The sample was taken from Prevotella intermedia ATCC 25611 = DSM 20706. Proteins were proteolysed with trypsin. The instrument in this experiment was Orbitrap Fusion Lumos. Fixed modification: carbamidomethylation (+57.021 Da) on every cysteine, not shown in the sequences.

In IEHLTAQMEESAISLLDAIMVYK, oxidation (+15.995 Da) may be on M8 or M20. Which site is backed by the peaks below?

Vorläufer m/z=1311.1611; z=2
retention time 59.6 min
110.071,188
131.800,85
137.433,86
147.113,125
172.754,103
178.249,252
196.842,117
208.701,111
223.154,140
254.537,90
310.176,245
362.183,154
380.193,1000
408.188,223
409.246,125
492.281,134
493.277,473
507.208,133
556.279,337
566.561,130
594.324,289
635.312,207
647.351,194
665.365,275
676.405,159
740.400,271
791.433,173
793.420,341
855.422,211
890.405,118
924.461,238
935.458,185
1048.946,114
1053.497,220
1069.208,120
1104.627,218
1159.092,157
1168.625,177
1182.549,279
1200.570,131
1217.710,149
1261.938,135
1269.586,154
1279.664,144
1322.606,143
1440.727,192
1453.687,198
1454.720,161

IEHLTAQMEESAISLLDAIM[+15.9949]VYK, modified at M20. Supporting ion data: y4 at 556.279, y6 at 740.400 and b10 at 1182.549. Fit: M20, not M8.

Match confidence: 99%
Assignments:
m/z 380.193: b3
m/z 493.277: b4
m/z 793.420: b7
m/z 556.279: y4
m/z 594.324: b5
m/z 1182.549: b10
m/z 665.365: b6
m/z 740.400: y6
m/z 310.176: y2
m/z 924.461: b8
m/z 1053.497: b9
m/z 1104.627: y10-CH4SO
m/z 855.422: y7
m/z 1453.687: b13
m/z 647.351: b6-H2O
m/z 110.071: Imm-H
m/z 1168.625: y10
m/z 791.433: y7-CH4SO
m/z 676.405: y6-CH4SO
m/z 362.183: b3-H2O
m/z 1269.586: b11
m/z 1217.710: y11-CH4SO
m/z 1322.606: b12-H2O
m/z 492.281: y4-CH4SO
m/z 147.113: y1
m/z 409.246: y3